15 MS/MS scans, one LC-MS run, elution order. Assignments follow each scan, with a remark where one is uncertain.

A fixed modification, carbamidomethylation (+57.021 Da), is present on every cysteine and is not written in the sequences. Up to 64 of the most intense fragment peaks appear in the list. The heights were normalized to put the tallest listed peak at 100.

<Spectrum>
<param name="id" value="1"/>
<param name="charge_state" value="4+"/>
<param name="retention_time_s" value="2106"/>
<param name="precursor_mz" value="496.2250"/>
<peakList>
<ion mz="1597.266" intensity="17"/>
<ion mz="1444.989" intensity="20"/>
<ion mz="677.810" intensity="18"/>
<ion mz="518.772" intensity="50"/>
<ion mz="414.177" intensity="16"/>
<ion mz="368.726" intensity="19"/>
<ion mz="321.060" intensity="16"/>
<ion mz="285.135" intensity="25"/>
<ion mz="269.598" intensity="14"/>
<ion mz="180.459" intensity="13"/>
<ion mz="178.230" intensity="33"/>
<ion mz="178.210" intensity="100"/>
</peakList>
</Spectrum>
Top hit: HFESQSDDPHFHEK[GG]K (about even); or HFESQSDDPHFHEKK[GG] (less likely)
Precursor neutral mass: 1980.871 Da
Annotated peaks, taking the likeliest candidate: b2 at 285.135, b3 at 414.177, y7 2+ at 518.772

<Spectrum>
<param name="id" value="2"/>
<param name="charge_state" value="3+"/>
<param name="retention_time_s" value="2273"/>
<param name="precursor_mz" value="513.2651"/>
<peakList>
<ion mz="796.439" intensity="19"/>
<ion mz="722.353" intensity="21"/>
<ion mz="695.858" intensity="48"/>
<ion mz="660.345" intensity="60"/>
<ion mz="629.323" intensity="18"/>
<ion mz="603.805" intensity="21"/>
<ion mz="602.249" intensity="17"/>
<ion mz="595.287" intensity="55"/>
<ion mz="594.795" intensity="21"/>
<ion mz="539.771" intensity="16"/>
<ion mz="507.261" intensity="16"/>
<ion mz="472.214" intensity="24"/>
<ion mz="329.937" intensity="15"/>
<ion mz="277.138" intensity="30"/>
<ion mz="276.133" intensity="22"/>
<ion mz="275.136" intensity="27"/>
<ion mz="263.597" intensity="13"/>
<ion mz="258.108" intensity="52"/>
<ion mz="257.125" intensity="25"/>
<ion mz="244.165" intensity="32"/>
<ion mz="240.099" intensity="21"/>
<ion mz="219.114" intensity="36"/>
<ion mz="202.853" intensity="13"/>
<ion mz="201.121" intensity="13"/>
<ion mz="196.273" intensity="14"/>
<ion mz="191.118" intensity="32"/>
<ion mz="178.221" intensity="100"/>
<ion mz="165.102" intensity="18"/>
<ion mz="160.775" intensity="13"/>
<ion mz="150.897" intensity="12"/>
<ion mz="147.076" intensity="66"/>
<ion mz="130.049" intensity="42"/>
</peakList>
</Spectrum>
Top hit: FAIQNK[GG]HLCHR (almost certain)
PTMs: a diglycine remnant of ubiquitin on K6
Elemental formula: C66H104N24O17S
Precursor mass error: +0.2 ppm
Precursor neutral mass: 1536.773 Da
Residues the ladder does not order: N5-K6, H7-L8, C9-R11
Annotated peaks: a2 at 191.118, b2 at 219.114, y3 at 472.214, prec-H2O 3+ at 507.261, y7 2+ at 539.771, y8-NH3 2+ at 595.287, y8 2+ at 603.805, y9 2+ at 660.345, y10 2+ at 695.858, y5 at 722.353

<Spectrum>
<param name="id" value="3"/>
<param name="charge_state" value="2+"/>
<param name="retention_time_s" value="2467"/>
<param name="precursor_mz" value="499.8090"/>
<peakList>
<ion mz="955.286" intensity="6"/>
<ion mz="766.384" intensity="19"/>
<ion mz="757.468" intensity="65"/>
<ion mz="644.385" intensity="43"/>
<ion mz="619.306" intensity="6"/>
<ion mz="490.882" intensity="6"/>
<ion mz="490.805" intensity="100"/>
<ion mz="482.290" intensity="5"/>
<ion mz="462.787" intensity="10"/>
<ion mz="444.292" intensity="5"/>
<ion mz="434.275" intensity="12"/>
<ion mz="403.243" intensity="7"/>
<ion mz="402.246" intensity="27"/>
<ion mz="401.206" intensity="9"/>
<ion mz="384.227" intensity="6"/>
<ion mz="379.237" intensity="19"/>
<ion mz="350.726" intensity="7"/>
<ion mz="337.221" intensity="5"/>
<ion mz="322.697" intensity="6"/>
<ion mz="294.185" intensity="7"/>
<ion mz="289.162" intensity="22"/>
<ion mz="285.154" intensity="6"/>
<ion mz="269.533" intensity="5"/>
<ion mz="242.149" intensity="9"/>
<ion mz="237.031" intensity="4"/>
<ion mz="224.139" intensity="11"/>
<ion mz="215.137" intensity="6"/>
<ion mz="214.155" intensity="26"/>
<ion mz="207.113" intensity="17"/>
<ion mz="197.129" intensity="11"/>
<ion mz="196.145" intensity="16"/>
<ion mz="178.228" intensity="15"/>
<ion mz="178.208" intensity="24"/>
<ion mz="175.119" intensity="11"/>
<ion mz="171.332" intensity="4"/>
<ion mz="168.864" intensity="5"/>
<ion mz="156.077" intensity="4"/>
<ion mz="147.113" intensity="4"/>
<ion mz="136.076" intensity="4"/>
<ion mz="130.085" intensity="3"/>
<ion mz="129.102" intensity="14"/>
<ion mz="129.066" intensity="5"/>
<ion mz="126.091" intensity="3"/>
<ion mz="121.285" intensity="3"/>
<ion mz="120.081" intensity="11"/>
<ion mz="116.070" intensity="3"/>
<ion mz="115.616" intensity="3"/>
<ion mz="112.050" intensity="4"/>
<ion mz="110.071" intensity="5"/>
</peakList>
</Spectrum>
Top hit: QIIK[GG]LNR (highly likely)
PTMs: a diglycine remnant of ubiquitin on K4
Elemental formula: C43H79N15O12
Precursor mass error: +0.2 ppm
Precursor neutral mass: 997.603 Da
Residues the ladder does not order: Q1-I2
Annotated peaks: y1 at 175.119, a2 at 214.155, b2-H2O at 224.139, b2 at 242.149, y2 at 289.162, y4 2+ at 322.697, b3-H2O at 337.221, y5 2+ at 379.237, y3 at 402.246, prec-H2O 2+ at 490.805, y4 at 644.385, y5 at 757.468

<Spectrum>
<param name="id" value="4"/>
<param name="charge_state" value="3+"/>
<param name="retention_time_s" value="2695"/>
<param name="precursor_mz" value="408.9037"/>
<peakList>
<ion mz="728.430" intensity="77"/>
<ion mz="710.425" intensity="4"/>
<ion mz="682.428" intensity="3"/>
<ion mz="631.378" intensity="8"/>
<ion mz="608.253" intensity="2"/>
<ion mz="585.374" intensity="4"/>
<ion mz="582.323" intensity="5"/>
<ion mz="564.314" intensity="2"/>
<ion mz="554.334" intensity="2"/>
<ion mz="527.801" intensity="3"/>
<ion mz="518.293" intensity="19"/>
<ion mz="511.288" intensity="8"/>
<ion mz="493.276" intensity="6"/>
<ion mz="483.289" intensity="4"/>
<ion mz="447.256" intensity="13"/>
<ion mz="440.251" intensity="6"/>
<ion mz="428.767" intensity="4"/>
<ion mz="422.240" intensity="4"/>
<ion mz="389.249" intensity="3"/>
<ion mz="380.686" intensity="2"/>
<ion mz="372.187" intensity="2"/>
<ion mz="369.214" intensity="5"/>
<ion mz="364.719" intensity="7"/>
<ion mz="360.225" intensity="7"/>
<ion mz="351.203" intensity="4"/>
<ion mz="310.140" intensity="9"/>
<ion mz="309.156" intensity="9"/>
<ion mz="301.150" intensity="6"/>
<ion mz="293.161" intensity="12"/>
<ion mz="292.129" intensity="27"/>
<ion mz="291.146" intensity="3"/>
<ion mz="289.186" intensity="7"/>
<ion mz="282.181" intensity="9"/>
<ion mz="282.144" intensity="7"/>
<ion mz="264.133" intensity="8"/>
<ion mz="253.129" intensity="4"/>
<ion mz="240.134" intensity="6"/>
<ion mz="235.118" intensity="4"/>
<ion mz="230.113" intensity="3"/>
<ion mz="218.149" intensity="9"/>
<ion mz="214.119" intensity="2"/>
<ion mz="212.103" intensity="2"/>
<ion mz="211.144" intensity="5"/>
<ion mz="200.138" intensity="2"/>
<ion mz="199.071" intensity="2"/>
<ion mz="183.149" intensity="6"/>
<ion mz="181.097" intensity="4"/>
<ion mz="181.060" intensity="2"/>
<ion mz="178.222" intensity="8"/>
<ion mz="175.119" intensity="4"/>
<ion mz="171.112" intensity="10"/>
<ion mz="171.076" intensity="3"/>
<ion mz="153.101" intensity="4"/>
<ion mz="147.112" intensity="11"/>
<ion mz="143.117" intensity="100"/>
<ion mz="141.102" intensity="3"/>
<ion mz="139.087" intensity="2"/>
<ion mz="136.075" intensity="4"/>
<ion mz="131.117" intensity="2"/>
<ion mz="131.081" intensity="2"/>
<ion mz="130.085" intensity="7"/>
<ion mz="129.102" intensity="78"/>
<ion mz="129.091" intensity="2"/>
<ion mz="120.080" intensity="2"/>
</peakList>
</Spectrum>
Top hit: KRYGRFQAAK (highly likely)
PTMs: none
Elemental formula: C55H89N19O13
Precursor mass error: +0.4 ppm
Precursor neutral mass: 1223.689 Da
Residues the ladder does not order: K1-R5, F6-Q7
Annotated peaks: Imm-F at 120.080, y1-H2O at 129.102, y1-NH3 at 130.085, Imm-Y at 136.075, y1 at 147.112, y2-H2O at 200.138, y2 at 218.149, y3 at 289.186, y5 at 564.314

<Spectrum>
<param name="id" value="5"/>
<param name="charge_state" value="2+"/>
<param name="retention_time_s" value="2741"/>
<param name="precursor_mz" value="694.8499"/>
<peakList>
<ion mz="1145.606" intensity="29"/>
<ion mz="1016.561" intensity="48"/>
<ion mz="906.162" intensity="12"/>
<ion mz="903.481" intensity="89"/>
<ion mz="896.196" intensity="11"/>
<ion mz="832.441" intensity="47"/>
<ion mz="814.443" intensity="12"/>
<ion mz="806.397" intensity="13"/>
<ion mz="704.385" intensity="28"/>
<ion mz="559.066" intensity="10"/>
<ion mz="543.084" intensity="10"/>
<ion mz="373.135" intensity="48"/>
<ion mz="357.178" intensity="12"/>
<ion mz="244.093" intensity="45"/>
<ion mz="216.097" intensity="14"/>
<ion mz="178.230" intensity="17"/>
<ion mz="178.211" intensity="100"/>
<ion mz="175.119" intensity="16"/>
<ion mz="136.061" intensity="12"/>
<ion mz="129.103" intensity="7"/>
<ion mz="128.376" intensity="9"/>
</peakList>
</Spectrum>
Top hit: NEELAQTWK[GG]R (almost certain)
PTMs: a diglycine remnant of ubiquitin on K9
Elemental formula: C59H93N19O20
Precursor mass error: +0.6 ppm
Precursor neutral mass: 1387.685 Da
Residues the ladder does not order: N1-E2, T7-K9
Annotated peaks: y1 at 175.119, a2 at 216.097, b2 at 244.093, b3 at 373.135, y4 at 704.385, y5 at 832.441, y6 at 903.481, y7 at 1016.561, y8 at 1145.606

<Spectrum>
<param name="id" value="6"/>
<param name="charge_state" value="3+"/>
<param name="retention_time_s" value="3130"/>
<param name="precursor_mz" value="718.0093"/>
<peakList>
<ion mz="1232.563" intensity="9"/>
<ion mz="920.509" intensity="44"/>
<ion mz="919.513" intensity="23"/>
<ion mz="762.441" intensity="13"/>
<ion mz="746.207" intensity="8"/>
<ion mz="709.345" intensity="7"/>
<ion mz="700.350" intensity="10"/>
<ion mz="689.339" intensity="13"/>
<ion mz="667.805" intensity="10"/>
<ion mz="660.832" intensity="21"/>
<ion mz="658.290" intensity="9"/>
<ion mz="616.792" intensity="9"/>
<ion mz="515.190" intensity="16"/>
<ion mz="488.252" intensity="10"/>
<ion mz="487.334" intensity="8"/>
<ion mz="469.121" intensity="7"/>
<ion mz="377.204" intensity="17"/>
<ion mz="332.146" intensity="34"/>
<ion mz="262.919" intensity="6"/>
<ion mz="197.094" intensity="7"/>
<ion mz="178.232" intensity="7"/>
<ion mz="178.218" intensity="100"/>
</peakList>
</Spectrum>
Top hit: TGMESLTVTPCSK[GG]ASANQR (about even)
Precursor neutral mass: 2151.006 Da
Annotated peaks: y4 at 488.252, y10 2+ at 616.792, y10 at 1232.563

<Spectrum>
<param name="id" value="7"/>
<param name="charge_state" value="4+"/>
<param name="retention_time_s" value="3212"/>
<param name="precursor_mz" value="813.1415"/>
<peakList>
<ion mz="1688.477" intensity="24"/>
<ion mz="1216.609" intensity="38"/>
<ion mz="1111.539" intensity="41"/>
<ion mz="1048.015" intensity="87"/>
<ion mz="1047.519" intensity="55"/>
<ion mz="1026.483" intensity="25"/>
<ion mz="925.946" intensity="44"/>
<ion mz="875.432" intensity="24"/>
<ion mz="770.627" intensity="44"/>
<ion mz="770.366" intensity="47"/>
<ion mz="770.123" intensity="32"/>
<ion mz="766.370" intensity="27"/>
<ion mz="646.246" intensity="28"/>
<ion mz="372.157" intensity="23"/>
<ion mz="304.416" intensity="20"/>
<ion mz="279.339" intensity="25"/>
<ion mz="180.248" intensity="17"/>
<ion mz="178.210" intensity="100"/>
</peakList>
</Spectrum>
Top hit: TAPSCTEAPLQGSVTK[GG]EESEKEQTAVETK (about even); or TAPSCTEAPLQGSVTKEESEK[GG]EQTAVETK (less likely)
Precursor neutral mass: 3248.537 Da
Annotated peaks, taking the likeliest candidate: internal-PSCTEA at 646.246, y27 4+ at 770.123, y14 2+ at 875.432, y15 2+ at 925.946, y27 3+ at 1026.483, y18 2+ at 1047.519, y18 2+ M+1 at 1048.015, y19 2+ at 1111.539, y21 2+ at 1216.609

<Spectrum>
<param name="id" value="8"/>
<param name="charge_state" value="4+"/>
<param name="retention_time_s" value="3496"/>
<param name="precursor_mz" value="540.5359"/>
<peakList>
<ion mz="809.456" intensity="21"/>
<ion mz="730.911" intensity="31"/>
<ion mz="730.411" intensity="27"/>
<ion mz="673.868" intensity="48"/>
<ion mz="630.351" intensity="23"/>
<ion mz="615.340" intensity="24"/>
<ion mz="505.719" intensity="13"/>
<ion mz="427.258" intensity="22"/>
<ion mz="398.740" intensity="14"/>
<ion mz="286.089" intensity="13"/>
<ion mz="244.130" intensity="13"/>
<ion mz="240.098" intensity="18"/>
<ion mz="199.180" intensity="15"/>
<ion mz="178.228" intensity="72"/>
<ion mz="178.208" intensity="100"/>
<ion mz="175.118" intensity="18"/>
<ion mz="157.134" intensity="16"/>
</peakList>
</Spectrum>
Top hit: QQTDNLLK[GG]SHASGTYLIR (about even)
Precursor neutral mass: 2158.114 Da
Annotated peaks: y1 at 175.118, b2-NH3 at 240.098, y11 2+ at 673.868, y12 2+ at 730.411, y12 2+ M+1 at 730.911, y7 at 809.456

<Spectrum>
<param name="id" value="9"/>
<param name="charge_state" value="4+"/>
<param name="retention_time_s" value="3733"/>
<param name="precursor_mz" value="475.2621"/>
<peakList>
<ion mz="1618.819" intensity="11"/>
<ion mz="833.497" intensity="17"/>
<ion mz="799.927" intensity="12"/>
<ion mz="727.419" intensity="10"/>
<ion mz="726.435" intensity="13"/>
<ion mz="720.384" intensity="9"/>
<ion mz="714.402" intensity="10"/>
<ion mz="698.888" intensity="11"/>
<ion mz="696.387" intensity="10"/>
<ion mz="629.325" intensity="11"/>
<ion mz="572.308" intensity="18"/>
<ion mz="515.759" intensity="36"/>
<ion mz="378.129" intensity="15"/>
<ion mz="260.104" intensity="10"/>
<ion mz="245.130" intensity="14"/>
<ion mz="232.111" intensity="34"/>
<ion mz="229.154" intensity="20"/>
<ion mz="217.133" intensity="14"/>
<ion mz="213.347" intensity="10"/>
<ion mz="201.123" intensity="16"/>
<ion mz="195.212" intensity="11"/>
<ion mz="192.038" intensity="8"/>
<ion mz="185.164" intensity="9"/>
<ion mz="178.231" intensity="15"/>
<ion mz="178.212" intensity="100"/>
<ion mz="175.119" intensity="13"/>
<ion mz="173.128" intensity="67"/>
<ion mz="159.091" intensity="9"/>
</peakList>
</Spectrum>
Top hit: SLVK[GG]VNLSGCHLTSLR (highly likely)
PTMs: a diglycine remnant of ubiquitin on K4
Elemental formula: C80H140N26O25S
Precursor mass error: -0.6 ppm
Precursor neutral mass: 1897.019 Da
Residues the ladder does not order: S1-L2, K4-V5, S8-C10, H11-L15
Annotated peaks: a2 at 173.128, y1 at 175.119, b2 at 201.123, y9 2+ at 515.759, y10 2+ at 572.308, y11 2+ at 629.325, y6 at 726.435, y13 2+ at 799.927

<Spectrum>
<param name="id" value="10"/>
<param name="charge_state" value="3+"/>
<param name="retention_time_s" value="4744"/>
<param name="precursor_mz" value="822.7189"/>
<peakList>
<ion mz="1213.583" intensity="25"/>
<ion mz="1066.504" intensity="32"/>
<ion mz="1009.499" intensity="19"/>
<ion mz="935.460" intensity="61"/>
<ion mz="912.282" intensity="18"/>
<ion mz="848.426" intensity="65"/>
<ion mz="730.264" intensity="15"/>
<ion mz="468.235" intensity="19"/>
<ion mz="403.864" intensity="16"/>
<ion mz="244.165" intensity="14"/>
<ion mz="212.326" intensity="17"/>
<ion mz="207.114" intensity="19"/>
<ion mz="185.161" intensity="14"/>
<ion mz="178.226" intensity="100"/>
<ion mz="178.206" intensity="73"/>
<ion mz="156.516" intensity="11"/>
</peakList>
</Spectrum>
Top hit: YASIEK[GG]NGEFFMSPNDFVTR (about even)
Precursor neutral mass: 2465.135 Da
Annotated peaks: a2 at 207.114, y8 2+ at 468.235, y7 at 848.426, y8 at 935.460, y9 at 1066.504, y10 at 1213.583

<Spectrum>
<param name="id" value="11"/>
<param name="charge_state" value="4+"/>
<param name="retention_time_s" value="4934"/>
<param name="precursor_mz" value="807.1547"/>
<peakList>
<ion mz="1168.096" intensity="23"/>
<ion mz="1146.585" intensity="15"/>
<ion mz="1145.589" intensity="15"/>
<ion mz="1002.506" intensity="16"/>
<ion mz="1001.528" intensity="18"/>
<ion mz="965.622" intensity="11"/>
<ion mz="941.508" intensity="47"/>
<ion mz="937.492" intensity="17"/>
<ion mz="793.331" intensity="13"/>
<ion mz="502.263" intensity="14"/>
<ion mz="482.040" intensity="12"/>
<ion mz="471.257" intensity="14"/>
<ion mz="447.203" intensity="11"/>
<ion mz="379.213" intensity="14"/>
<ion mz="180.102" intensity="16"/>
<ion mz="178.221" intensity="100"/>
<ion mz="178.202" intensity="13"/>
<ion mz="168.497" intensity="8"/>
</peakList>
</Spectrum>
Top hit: LM[Oxidation]NDMTAVALNYGIYK[GG]QDLPSLDEKPR (less likely); or LMNDM[Oxidation]TAVALNYGIYK[GG]QDLPSLDEKPR (less likely)
Precursor neutral mass: 3224.590 Da
Annotated peaks, taking the likeliest candidate: y6 2+ at 379.213, y8 2+ at 471.257, b7 at 793.331, y8 at 941.508

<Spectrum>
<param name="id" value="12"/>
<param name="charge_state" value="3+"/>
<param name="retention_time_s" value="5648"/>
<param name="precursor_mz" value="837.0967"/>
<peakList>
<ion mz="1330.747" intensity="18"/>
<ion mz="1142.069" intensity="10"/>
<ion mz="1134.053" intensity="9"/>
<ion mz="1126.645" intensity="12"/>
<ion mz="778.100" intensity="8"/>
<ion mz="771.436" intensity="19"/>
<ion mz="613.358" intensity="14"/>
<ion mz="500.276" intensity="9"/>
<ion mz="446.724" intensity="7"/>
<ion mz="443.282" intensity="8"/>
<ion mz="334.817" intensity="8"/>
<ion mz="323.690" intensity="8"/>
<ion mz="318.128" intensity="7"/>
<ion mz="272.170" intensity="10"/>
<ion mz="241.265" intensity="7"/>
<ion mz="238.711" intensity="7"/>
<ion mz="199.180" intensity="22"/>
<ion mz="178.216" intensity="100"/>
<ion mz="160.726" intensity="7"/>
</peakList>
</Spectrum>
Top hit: IIQDLSDSCFGFLK[GG]SALEVPR (highly likely)
PTMs: a diglycine remnant of ubiquitin on K14
Elemental formula: C111H177N29O35S
Precursor mass error: +0.0 ppm
Precursor neutral mass: 2508.268 Da
Residues the ladder does not order: Q3-F10, G11-F12, L13-K14, S15-A16, E18-V19, P20-R21
Annotated peaks: a2 at 199.180, y2 at 272.170, y4 at 500.276, y5 at 613.358, y7 at 771.436, y9 at 1126.645, y19 2+ at 1142.069, y11 at 1330.747

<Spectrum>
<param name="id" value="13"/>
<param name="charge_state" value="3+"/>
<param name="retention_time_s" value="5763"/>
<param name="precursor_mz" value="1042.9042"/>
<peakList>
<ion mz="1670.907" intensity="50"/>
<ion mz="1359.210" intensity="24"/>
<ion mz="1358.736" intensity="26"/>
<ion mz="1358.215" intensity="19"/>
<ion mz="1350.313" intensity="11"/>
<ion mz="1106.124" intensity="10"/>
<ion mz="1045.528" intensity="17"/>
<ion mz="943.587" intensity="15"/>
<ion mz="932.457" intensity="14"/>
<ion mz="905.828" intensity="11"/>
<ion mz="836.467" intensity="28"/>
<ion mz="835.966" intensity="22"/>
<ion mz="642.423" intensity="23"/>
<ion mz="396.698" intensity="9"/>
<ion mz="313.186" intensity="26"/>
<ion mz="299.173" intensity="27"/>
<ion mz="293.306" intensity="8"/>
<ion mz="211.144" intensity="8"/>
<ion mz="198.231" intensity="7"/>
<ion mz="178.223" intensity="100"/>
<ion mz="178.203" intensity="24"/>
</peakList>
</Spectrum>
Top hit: AIGAVPLIQGEYMIPCEK[GG]VSTLPAITLK (about even)
Precursor neutral mass: 3125.691 Da
Annotated peaks: internal-IQG at 299.173, b4 at 313.186, y6 at 642.423, y14 2+ at 835.966, y14 2+ M+1 at 836.467, y9 at 943.587, y23 2+ at 1358.215, y14 at 1670.907

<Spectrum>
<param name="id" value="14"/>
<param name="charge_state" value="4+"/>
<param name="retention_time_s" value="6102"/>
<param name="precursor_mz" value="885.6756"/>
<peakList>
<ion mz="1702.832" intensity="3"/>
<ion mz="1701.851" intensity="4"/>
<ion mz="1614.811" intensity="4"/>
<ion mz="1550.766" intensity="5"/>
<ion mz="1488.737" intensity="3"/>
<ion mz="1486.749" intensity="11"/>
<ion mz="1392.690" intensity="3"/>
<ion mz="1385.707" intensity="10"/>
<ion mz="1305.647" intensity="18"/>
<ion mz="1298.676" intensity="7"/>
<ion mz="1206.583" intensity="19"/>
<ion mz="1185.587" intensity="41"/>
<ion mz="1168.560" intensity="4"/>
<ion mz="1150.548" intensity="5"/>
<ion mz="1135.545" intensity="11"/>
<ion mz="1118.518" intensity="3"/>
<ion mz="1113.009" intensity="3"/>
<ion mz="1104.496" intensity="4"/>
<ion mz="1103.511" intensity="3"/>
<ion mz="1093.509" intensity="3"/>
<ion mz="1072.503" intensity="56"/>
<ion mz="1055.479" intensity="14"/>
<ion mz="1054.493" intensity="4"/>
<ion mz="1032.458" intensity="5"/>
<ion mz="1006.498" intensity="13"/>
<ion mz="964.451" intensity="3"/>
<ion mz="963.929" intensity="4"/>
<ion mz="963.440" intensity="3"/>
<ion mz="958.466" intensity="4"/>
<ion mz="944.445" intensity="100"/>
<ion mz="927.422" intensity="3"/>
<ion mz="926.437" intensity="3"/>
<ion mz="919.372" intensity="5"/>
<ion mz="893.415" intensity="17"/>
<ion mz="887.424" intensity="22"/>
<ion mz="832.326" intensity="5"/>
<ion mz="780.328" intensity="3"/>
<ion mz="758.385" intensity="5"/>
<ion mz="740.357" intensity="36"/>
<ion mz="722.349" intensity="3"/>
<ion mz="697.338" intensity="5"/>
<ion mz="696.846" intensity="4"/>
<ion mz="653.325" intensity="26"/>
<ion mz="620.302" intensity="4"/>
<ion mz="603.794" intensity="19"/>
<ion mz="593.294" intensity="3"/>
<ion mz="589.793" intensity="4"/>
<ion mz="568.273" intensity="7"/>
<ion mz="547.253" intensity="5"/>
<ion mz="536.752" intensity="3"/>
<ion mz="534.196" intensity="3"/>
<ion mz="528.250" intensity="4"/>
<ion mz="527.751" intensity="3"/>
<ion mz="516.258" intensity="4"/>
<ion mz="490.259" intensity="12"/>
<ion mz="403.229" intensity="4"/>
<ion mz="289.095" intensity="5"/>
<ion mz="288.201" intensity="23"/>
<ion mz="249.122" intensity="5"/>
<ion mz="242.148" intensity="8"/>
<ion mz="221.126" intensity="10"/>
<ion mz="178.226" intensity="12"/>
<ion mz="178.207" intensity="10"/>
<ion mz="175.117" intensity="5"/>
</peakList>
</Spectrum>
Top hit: TFEK[GG]CIIEAVSSACQSQTSILQGFSYSDLR (almost certain)
PTMs: a diglycine remnant of ubiquitin on K4
Elemental formula: C151H239N41O53S2
Precursor mass error: +0.7 ppm
Precursor neutral mass: 3538.673 Da
Residues the ladder does not order: T1-F2, E3-K4, S12-A13, C14-Q15
Annotated peaks: y1 at 175.117, a2 at 221.126, internal-LQ at 242.148, b2 at 249.122, y2 at 288.201, internal-CQ at 289.095, y3 at 403.229, y4 at 490.259, internal-K[GG]CI at 516.258, y9-H2O 2+ at 527.751, y9-NH3 2+ at 528.250, y9 2+ at 536.752, b8 2+ at 568.273, y10 2+ at 593.294, b9 2+ at 603.794, b4 at 620.302, y5 at 653.325, b11 2+ at 696.846, y6-H2O at 722.349, y6 at 740.357, b5 at 780.328, y7 at 887.424, b6 at 893.415, y8-H2O at 926.437, y8-NH3 at 927.422, y8 at 944.445, b16 2+ at 963.440, b7 at 1006.498, y9-H2O at 1054.493, y9-NH3 at 1055.479, y9 at 1072.503, b19-NH3 2+ at 1113.009, b8-NH3 at 1118.518, b8 at 1135.545, y10-NH3 at 1168.560, y10 at 1185.587, b9 at 1206.583, y11 at 1298.676, b10 at 1305.647, y12 at 1385.707, b11 at 1392.690, y13 at 1486.749, b13 at 1550.766, y14 at 1614.811, y15 at 1701.851

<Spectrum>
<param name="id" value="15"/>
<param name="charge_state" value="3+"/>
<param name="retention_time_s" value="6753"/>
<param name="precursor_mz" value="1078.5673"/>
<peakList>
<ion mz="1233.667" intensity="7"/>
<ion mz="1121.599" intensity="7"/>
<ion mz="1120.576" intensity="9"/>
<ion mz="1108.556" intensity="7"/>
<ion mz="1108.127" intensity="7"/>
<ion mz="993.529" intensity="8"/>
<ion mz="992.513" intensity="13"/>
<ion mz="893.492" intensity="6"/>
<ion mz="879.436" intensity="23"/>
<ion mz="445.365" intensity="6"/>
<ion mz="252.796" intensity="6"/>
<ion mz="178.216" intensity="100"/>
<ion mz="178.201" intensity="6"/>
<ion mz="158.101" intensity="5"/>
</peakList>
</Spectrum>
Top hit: [Gln->pyro-Glu]-QLFKELYIDPSK[GG]VDNLLQLGFTAQEAR (less likely); or [Gln->pyro-Glu]-QLFK[GG]ELYIDPSKVDNLLQLGFTAQEAR (less likely)
Precursor neutral mass: 3232.680 Da
Annotated peaks, taking the likeliest candidate: y8 at 879.436, y9 at 992.513, y17-H2O 2+ at 993.529, y19 2+ at 1108.556, y10 at 1120.576, b18 2+ at 1121.599, y11 at 1233.667

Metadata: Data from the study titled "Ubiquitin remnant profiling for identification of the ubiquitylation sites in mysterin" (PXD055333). Sample: Homo sapiens. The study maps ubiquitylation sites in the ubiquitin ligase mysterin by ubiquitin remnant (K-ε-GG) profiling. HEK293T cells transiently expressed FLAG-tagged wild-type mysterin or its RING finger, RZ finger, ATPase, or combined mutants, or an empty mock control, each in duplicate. Recorded for this sample: strain: HEK293T; material: cells; genotype: mysterin wild type overexpression; extract: K-ε-GG ubiquitin remnant peptide enrichment. The digest was prepared with trypsin. Fragmentation: HCD; instrument: Orbitrap Fusion Lumos.